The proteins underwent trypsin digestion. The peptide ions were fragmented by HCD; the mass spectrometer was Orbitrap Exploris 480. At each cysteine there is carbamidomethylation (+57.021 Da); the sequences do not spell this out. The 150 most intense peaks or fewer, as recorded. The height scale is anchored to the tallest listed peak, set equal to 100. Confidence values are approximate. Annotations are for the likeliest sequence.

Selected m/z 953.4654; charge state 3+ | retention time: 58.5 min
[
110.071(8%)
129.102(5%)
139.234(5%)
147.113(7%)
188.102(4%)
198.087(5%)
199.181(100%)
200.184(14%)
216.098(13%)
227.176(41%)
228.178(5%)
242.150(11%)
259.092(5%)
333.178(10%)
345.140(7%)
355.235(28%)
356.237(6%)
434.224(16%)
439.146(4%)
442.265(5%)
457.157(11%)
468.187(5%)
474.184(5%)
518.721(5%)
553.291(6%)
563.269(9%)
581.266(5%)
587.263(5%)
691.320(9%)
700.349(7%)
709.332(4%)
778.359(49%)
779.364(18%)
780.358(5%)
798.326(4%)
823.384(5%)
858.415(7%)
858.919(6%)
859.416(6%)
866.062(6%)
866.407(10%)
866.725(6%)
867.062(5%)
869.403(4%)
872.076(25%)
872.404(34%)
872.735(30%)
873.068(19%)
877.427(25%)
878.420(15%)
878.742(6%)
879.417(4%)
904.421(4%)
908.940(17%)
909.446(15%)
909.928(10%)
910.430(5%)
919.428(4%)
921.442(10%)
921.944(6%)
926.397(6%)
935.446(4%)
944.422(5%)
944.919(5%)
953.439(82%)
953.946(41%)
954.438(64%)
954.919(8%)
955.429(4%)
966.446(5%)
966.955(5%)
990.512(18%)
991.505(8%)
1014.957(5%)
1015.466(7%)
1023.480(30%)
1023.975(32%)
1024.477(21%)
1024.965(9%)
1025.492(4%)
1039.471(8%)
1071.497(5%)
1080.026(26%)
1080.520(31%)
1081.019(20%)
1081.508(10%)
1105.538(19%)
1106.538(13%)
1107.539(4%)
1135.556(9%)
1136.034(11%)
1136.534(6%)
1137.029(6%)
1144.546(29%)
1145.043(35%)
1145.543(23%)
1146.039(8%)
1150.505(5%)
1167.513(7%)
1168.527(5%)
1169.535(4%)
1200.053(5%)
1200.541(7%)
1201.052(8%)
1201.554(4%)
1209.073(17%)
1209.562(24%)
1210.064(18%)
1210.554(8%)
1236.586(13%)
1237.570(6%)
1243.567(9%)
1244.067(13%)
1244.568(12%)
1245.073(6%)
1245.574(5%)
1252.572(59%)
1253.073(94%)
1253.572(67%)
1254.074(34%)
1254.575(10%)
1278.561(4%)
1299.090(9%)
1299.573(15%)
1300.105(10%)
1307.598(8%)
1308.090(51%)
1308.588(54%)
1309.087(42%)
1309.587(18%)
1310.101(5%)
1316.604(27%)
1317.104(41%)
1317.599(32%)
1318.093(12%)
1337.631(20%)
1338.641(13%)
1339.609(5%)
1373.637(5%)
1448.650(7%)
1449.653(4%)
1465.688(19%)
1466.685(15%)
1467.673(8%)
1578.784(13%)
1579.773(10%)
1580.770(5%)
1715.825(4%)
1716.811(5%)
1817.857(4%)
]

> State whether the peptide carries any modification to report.
No, there is none to report.

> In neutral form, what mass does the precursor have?
Take the m/z, subtract 1.00728, multiply what remains by 3, and you get 2857.374 Da.

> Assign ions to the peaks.
H immonium 110.071 | y(1)-H2O 129.102 | y(1) 147.113 | internal-QS-CO 188.102 | internal-QS-H2O 198.087 | a(2) 199.181 | a(2) 13C 200.184 | internal-QS 216.098 | b(2) 227.176 | b(2) 13C 228.178 | internal-IQ 242.150 | internal-EE 259.092 | y(3) 333.178 | internal-QSE 345.140 | b(3) 355.235 | b(3) 13C 356.237 | y(4) 434.224 | b(4) 442.265 | internal-NDTH 468.187 | internal-QSEE 474.184 | b(5)-H2O 553.291 | y(5) 563.269 | y(6) 691.320 | b(6) 700.349 | y(7) 778.359 | y(7) 13C 779.364 | y(15) 2+ 858.415 | y(15) 2+ 13C 858.919 | y(15) 2+ 13C2 859.416 | y(8) 877.427 | y(16) 2+ 908.940 | y(16) 2+ 13C 909.446 | y(17) 2+ 966.446 | y(17) 2+ 13C 966.955 | y(9) 990.512 | y(18)-NH3 2+ 1014.957 | y(18)-NH3 2+ 13C 1015.466 | y(18) 2+ 1023.480 | y(18) 2+ 13C 1023.975 | y(18) 2+ 13C2 1024.477 | y(19)-NH3 2+ 1071.497 | y(19) 2+ 1080.026 | y(19) 2+ 13C 1080.520 | y(19) 2+ 13C2 1081.019 | y(10) 1105.538 | y(10) 13C 1106.538 | y(10) 13C2 1107.539 | y(20)-NH3 2+ 1136.034 | y(20)-NH3 2+ 13C 1136.534 | y(20)-NH3 2+ 13C2 1137.029 | y(20) 2+ 1144.546 | y(20) 2+ 13C 1145.043 | y(20) 2+ 13C2 1145.543 | y(20) 2+ 13C3 1146.039 | y(21)-H2O 2+ 1200.053 | y(21) 2+ 1209.073 | y(11) 1236.586 | y(22)-H2O 2+ 1243.567 | y(22)-H2O 2+ 13C 1244.067 | y(22)-H2O 2+ 13C2 1244.568 | y(22)-H2O 2+ 13C3 1245.073 | y(22) 2+ 1252.572 | y(22) 2+ 13C 1253.073 | y(22) 2+ 13C2 1253.572 | y(22) 2+ 13C3 1254.074 | y(23)-H2O 2+ 1307.598 | y(23)-NH3 2+ 1308.090 | y(23)-NH3 2+ 13C 1308.588 | y(23)-NH3 2+ 13C2 1309.087 | y(23)-NH3 2+ 13C3 1309.587 | y(23) 2+ 1316.604 | y(23) 2+ 13C 1317.104 | y(23) 2+ 13C2 1317.599 | y(23) 2+ 13C3 1318.093 | y(12) 1337.631 | y(12) 13C 1338.641 | y(13)-NH3 1448.650 | y(13)-NH3 13C 1449.653 | y(13) 1465.688 | y(13) 13C 1466.685 | y(14) 1578.784 | y(15) 1715.825

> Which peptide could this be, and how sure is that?
LIQSEEINDTHIQTMDLVSQETGEK [0.99]

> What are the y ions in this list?
y1, y3, y4, y5, y6, y7, y8, y9, y10, y11, y12, y13, y14, y15, y16, y17, y18, y19, y20, y21, y22 and y23.